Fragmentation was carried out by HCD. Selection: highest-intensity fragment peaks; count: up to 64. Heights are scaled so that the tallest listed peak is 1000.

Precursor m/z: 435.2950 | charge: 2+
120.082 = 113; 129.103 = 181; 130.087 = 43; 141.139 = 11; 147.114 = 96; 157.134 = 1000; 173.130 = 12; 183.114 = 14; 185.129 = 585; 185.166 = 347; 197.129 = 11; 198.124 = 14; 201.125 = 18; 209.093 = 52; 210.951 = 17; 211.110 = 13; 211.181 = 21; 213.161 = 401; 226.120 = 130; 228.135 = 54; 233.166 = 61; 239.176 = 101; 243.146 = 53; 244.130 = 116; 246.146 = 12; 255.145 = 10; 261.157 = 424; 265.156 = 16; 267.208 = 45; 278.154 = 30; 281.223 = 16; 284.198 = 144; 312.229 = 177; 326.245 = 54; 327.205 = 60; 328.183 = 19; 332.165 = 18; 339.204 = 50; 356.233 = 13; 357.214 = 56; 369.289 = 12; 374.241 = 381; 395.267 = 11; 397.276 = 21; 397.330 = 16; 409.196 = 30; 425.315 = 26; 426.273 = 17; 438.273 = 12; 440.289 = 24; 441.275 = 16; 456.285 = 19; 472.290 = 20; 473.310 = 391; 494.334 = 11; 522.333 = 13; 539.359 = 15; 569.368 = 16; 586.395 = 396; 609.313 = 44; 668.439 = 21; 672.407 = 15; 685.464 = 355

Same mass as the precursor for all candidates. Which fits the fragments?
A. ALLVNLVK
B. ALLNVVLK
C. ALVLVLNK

The answer is ALVLVLNK, option C. Ion matches (b and y): 5 for A, 3 for B and 8 for C.

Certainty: 99%
Peak identities: y1-H2O = 129.103, y1-NH3 = 130.087, y1 = 147.114, a2 = 157.134, b2 = 185.129, int(LV-CO) = 185.166, int(LV) = 213.161, int(LN) = 228.135, y2-H2O = 243.146, y2-NH3 = 244.130, y2 = 261.157, b3 = 284.198, int(VLV) = 312.229, int(LVL) = 326.245, int(VLN) = 327.205, y3-H2O = 356.233, y3-NH3 = 357.214, y3 = 374.241, int(LVLV) = 425.315, int(LVLN) = 440.289, y4-NH3 = 456.285, y4 = 473.310, y5-NH3 = 569.368, y5 = 586.395, y6-NH3 = 668.439, y6 = 685.464